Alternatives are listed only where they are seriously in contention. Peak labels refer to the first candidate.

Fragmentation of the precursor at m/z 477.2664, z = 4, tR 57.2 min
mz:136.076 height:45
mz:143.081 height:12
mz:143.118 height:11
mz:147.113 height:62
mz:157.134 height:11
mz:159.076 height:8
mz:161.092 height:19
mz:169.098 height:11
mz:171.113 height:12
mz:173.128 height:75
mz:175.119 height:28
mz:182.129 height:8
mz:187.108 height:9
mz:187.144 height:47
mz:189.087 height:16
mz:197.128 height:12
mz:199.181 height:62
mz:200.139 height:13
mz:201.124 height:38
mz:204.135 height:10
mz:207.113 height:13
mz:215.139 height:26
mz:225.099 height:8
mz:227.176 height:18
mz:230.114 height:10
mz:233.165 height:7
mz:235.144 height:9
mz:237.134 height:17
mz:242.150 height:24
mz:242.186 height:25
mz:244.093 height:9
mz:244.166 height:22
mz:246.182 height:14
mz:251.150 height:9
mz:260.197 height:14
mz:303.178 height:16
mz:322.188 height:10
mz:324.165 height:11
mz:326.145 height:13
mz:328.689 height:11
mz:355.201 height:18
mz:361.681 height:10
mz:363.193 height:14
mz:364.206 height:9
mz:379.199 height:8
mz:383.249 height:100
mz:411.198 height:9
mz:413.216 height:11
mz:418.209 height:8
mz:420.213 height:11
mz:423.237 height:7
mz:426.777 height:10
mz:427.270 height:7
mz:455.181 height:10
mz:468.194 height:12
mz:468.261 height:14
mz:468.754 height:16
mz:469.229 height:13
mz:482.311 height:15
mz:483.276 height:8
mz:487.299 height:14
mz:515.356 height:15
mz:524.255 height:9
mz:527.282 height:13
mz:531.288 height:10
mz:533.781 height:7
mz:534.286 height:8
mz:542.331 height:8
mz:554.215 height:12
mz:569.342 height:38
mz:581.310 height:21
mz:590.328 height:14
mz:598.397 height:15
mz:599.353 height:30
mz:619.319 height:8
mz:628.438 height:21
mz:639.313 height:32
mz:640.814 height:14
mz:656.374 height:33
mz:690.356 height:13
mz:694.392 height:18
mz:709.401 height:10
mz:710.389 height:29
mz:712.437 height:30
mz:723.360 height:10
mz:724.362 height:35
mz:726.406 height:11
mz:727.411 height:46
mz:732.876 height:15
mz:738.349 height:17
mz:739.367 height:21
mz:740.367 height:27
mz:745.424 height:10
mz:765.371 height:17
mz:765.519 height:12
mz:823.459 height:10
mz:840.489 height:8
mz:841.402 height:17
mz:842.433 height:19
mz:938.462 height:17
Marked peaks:
y1+: 147.113
b2+: 242.186
y2+: 246.182
int(AIH): 322.188
int(SVH): 324.165
y6++: 328.689
y7-H2O++: 355.201
y7++: 364.206
int(SSVH): 411.198
int(SVHV): 423.237
y4+: 482.311
b9++: 483.276
y5+: 569.342
b11-H2O++: 581.310
b11++: 590.328
y12++: 640.814
y6+: 656.374
y7-H2O+: 709.401
y7-NH3+: 710.389
y14-NH3++: 724.362
y7+: 727.411
y14++: 732.876
y8+: 842.433
Best candidate: IKTVAIHSDVDASSVHVK - 99%
Mods: none; Calculated monoisotopic mass: 1905.0320 Da; Intensity explained: 26%; Observed mass: 1905.036 Da; Cleavage: one end was not made by the enzyme

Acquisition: The study covers Homo sapiens and Mus musculus. Proteins were digested with trypsin. What were the spectra measured on? Q Exactive.